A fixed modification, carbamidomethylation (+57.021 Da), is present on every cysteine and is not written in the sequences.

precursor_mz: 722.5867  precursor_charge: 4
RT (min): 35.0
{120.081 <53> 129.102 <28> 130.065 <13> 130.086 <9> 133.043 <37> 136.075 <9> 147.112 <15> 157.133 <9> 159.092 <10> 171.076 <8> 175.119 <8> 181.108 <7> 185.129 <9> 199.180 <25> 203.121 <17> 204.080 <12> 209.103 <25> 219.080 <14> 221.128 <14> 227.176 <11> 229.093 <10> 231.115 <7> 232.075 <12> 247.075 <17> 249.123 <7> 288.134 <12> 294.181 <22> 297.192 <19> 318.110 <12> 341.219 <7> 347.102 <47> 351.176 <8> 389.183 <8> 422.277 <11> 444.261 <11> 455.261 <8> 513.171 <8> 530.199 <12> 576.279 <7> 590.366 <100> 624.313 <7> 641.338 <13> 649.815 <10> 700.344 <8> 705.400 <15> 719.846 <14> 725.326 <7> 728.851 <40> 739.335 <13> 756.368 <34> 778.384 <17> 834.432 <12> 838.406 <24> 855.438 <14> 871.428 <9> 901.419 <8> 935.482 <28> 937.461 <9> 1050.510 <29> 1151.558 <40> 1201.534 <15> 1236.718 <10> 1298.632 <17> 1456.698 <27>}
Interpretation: LLNNWDVCADMVGTFTDTEDPAKFK 99%
Modifications: only the fixed ones; Chemical formula: C127H191N31O42S2; Mass error: -0.9 ppm; Intensity explained: 86%; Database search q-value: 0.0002; Protein: Retinol-binding protein 4 (RBP4, P02753); Organism: Homo sapiens; Neutral mass: 2886.318 Da
Matched peaks: y5 (590.366); imm(F) (120.081); internal CAD (347.102); y10 (1151.558); y13 2+ (728.851); imm(C(cam)) (133.043); b6 (756.368); y9 (1050.510); y8 (935.482); y1-H2O (129.102); y13 (1456.698); a2 (199.180); b7-NH3 (838.406); y2 (294.181); internal PAK (297.192); internal MV-CO (203.121); y11 (1298.632); internal DM (247.075); y14 2+ (778.384); y6 (705.400); b10 (1201.534); y1 (147.112); y13-H2O 2+ (719.846); b7 (855.438); internal TF-CO (221.128); internal DM-CO (219.080); b6-NH3 (739.335); b5 (641.338); internal NNWD (530.199); internal ADM (318.110); internal CA (232.075); y7 (834.432); internal CA-CO (204.080); b2 (227.176); y3 (422.277); internal PAKF (444.261); y11 2+ (649.815); internal NN (229.093); imm(W) (159.092); y1-NH3 (130.086); b4 (455.261); y16 2+ (901.419); internal MVGT (389.183); y12 2+ (700.344); b5-NH3 (624.313); internal TF (249.123); y10 2+ (576.279); b3 (341.219); internal MV (231.115)

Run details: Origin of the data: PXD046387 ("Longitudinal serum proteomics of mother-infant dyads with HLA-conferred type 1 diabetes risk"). The sample originates from Homo sapiens. Serum diluted in 8 M urea, reduced (DTT), alkylated (IAA), trypsin digested, SepPak desalted; 500 ng on EASY-nLC 1200 with 40 cm C18 column, Q Exactive HF, data-dependent top-15 HCD. Sample conditions: material: serum; clinical group: HLA-conferred type 1 diabetes risk; time: time of delivery. The enzyme used for digestion was trypsin. Run on Q Exactive HF, fragmented with HCD.